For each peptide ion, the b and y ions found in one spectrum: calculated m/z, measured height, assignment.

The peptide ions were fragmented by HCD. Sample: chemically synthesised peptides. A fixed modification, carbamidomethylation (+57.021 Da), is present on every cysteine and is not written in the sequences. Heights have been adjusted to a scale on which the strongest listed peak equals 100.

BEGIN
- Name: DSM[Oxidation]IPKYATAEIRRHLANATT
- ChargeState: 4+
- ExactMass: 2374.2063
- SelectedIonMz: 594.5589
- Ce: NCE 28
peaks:
120.066,50 = y1
203.066,5 = b2
221.113,6 = y2
350.102,18 = b3
461.721,1 = b8++
463.186,5 = b4
590.314,31 = y6
605.999,2 = y16+++
638.350,11 = y17+++
657.347,2 = b17+++
676.045,10 = y18+++
695.362,14 = b18+++
719.041,61 = b19+++
725.056,18 = y19+++
727.397,12 = y13++
752.723,100 = b20+++
754.067,4 = y20+++
762.916,5 = y14++
844.447,6 = y15++
883.474,3 = y8
922.434,2 = b8
957.021,4 = y17++
END

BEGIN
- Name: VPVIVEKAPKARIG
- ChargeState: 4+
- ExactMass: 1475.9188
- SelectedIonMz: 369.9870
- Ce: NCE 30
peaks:
189.123,1 = y2
197.128,45 = b2
208.634,1 = y4++
296.197,3 = b3
321.208,34 = y6++
345.224,27 = y3
356.727,13 = y7++
394.584,3 = y11+++
409.281,8 = b4
416.262,21 = y4
420.774,24 = y8++
427.606,2 = y12+++
459.957,21 = y13+++
485.296,26 = y9++
534.830,52 = y10++
544.357,11 = y5
591.372,82 = y11++
640.906,30 = y12++
641.409,100 = y6
712.446,34 = y7
840.541,12 = y8
969.584,13 = y9
1068.652,5 = y10
END

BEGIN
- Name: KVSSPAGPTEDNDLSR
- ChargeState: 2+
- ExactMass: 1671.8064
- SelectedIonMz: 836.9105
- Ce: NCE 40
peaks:
175.119,41 = y1
228.171,13 = b2
262.151,19 = y2
315.203,11 = b3
375.235,100 = y3
402.235,10 = b4
490.262,10 = y4
523.741,10 = y9++
535.262,3 = b11++
552.252,5 = y10++
604.305,90 = y5
627.346,1 = b7
636.297,13 = y12++
719.332,29 = y6
848.374,19 = y7
949.422,14 = y8
1046.475,48 = y9
1103.496,61 = y10
1174.533,32 = y11
1271.586,59 = y12
1358.618,10 = y13
1445.650,19 = y14
END

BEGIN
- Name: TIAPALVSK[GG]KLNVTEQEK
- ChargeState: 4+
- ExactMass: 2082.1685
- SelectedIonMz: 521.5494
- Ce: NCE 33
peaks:
147.113,11 = y1
215.139,41 = b2
276.155,8 = y2
286.176,11 = b3
383.229,7 = b4
404.214,9 = y3
454.266,19 = b5
473.260,3 = y11+++
506.283,4 = y12+++
533.257,10 = y4
544.801,7 = y9++
567.350,12 = b6
600.007,79 = y15+++
623.686,17 = y16+++
634.304,34 = y5
665.870,19 = y10++
709.386,100 = y11++
733.373,16 = y6
758.920,77 = y12++
815.462,47 = y13++
847.416,25 = y7
850.981,63 = y14++
899.507,14 = y15++
960.500,24 = y8
1088.595,17 = y9
1417.765,3 = y11
END